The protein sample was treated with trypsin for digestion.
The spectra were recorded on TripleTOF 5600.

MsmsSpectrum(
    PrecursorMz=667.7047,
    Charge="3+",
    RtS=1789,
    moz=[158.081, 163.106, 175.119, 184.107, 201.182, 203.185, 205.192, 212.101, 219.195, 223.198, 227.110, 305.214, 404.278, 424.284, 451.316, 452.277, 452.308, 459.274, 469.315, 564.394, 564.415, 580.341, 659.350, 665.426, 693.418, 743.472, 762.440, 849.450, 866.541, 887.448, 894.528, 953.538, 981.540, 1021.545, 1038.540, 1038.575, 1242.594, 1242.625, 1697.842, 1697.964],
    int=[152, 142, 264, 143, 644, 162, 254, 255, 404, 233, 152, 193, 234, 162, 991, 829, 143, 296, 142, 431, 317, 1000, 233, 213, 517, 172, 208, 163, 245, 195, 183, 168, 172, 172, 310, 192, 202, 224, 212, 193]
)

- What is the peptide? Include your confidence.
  {"(itraq8)-FQLSNSGPNSTLK(itraq8)": 0.99}

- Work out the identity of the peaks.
  184.107 (internal PN-CO); 212.101 (internal PN); 424.284 (a1); 451.316 (y1); 452.277 (b1); 564.394 (y2); 580.341 (b2); 665.426 (a3); 693.418 (b3); 762.440 (b4-H2O); 866.541 (y5); 981.540 (b6); 1021.545 (b7-NH3); 1038.540 (b7)

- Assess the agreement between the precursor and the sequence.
  Expected m/z 667.7123; deviation -11.5 ppm.

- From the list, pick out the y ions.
  y1, y2 and y5.